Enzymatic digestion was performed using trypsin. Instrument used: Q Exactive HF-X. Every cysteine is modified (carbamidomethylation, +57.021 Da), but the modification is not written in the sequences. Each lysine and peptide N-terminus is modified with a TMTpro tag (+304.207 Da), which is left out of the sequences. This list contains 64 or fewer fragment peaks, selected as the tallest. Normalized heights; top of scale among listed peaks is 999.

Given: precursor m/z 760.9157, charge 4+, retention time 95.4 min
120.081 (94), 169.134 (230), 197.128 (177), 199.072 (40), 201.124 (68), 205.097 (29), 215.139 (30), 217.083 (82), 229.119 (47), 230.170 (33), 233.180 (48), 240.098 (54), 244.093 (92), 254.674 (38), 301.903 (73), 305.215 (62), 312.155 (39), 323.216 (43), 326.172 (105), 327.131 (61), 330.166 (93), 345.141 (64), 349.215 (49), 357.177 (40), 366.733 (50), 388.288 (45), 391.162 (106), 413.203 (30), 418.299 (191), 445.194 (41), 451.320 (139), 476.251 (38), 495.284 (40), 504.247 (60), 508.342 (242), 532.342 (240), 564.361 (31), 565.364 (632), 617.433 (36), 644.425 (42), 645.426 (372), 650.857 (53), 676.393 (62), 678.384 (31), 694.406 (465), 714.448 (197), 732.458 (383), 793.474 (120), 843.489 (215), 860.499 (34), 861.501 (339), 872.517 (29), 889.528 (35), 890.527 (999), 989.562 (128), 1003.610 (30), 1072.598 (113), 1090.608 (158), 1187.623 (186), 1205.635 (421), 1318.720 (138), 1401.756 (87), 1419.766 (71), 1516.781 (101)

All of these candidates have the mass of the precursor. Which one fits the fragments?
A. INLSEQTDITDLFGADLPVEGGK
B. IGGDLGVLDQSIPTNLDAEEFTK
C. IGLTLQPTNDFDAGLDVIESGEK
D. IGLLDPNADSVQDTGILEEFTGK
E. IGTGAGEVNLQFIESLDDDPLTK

The answer is A. Per candidate, the matched b and y ions number 18 for A, 3 for B, 2 for C, 4 for D and 3 for E.

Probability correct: 99%
Peak assignments: 451.320 (y1) | 508.342 (y2) | 254.674 (y2++) | 565.364 (y3) | 694.406 (y4) | 793.474 (y5) | 890.527 (y6) | 1003.610 (y7) | 418.299 (b1) | 532.342 (b2) | 645.426 (b3) | 732.458 (b4) | 861.501 (b5) | 989.562 (b6) | 1090.608 (b7) | 1205.635 (b8) | 1318.720 (b9) | 1419.766 (b10) | 676.393 (y4-H2O) | 872.517 (y6-H2O) | 714.448 (b4-H2O) | 843.489 (b5-H2O) | 1072.598 (b7-H2O) | 1187.623 (b8-H2O) | 1401.756 (b10-H2O) | 1516.781 (b11-H2O) | 617.433 (a3) | 169.134 (int(PV-CO)) | 197.128 (int(PV)) | 199.072 (int(SE-H2O)) | 201.124 (int(LS)) | 205.097 (int(FG)) | 215.139 (int(IT)) | 217.083 (int(SE)) | 229.119 (int(DI)) | 244.093 (int(GAD)) | 312.155 (int(LSE-H2O)) | 326.172 (int(DLP)) | 327.131 (int(SEQ-H2O)) | 330.166 (int(LSE)) | 345.141 (int(SEQ)) | 357.177 (int(GADL)) | 391.162 (int(FGAD)) | 445.194 (int(DITD)) | 120.081 (Imm-F) | 305.215 (cleaved tag)